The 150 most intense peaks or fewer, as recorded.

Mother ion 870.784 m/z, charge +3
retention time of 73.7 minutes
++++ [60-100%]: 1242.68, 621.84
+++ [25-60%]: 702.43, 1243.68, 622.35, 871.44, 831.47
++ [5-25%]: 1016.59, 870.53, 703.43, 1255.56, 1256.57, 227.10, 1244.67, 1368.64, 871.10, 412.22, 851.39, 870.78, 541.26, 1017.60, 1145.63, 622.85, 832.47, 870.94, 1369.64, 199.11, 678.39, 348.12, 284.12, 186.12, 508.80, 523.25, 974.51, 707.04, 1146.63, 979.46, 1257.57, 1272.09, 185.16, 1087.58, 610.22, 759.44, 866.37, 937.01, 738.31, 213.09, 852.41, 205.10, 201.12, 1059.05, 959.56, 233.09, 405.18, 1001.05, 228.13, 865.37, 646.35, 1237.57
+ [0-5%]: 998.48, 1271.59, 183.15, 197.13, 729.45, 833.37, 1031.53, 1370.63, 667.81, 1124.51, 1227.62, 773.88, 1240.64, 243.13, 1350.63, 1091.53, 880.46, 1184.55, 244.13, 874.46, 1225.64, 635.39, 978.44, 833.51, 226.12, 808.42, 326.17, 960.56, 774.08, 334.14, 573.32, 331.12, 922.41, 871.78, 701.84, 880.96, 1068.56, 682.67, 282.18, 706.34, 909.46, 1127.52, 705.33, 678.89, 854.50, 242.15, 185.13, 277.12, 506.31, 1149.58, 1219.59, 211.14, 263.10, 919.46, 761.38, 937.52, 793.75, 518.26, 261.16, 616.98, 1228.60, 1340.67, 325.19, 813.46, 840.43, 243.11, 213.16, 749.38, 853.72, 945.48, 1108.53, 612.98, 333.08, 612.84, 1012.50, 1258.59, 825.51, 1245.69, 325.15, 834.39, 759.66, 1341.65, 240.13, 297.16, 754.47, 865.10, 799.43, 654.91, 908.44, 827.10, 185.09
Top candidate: MTDFDKIFEGAIPEGKEPVALFR (0.99)
PTMs: none
Monoisotopic mass: 2609.3200 Da
Intensity explained: 68%
Bonds covered: 14 of 22
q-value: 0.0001
Protein: Carbon monoxide dehydrogenase/acetyl-CoA synthase subunit alpha (P27988)
Protein positions: 1-23
Species: Moorella thermoacetica
Fragment assignments: 1242.68 y11 | 621.84 y11++ | 702.43 y6 | 1243.68 y11 M+1 | 622.35 y11++ M+1 | 831.47 y7 | 1016.59 y9 | 703.43 y6 M+1 | 1255.56 b11 | 1256.57 b11 M+1 | 227.10 int(PE) | 1244.67 y11 M+2 | 1368.64 b12 | 412.22 int(PEGK) | 851.39 b7 | 870.78 parent+++ | 541.26 int(PEGKE) | 1017.60 y9 M+1 | 1145.63 y10 | 622.85 y11++ M+2 | 832.47 y7 M+1 | 1369.64 b12 M+1 | 199.11 int(PE-CO) | 678.39 y12++ | 348.12 b3 | 284.12 int(PEG) | 186.12 int(GK) | 508.80 y9++ | 1146.63 y10 M+1 | 1257.57 b11 M+2 | 610.22 b5 | 937.01 y17++ | 738.31 b6 | 205.10 a2 | 959.56 y8 | 233.09 b2 | 405.18 int(FEGA) | 1001.05 y18++ | 183.15 int(IP-CO) | 197.13 int(PV) | 1370.63 b12 M+2 | 1350.63 b12-H2O | 880.46 y16++ | 244.13 int(DK) | 326.17 int(EPV) | 960.56 y8 M+1 | 334.14 int(FEG) | 573.32 y10++ | 880.96 y16++ M+1 | 282.18 int(AIP) | 678.89 y12++ M+1 | 242.15 int(GAI) | 185.13 int(AI) | 277.12 int(FE) | 506.31 y4 | 211.14 int(IP) | 263.10 int(DF) | 261.16 int(IF) | 813.46 y7-H2O | 612.84 y11-H2O++ | 865.10 parent-NH3+++ | 827.10 y22+++

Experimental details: organism=Moorella thermoacetica ATCC 39073. Sample conditions: strain: ATCC 39073; material: spores; treatment: sporulation at 55 °C; medium: meat liver agar; extract: total spore protein extract. Digestion enzyme: trypsin. MS2 spectra: HCD, acquired on Exactive Plus.